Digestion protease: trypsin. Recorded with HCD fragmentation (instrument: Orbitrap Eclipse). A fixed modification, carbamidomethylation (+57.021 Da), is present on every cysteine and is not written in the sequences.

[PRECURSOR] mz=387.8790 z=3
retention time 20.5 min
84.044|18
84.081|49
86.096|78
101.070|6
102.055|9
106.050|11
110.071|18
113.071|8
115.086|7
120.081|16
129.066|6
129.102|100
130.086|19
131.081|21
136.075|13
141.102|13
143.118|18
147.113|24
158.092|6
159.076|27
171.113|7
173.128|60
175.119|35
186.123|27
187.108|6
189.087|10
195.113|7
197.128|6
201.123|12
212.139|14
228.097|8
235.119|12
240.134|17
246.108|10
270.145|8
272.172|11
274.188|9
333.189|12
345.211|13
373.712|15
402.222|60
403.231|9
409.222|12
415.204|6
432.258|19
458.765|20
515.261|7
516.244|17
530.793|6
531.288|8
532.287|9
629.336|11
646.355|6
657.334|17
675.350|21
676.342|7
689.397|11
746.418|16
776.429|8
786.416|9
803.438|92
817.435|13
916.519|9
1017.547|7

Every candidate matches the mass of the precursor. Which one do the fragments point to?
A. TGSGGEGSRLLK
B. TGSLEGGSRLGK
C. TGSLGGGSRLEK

C
Matched b and y ions by option: 6 for A, 8 for B and 11 for C.

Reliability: 0.99
Identified fragments:
84.04	immonium E-H2O
84.08	immonium K-NH3
86.10	immonium L/I
102.06	immonium E
129.10	y1-H2O
130.09	y1-NH3
131.08	a2
147.11	y1
159.08	b2
228.10	b3-H2O
246.11	b3
373.71	y7^2
402.22	y8^2
458.77	y9^2
530.79	y11^2
689.40	y6
746.42	y7
786.42	y8-NH3
803.44	y8
916.52	y9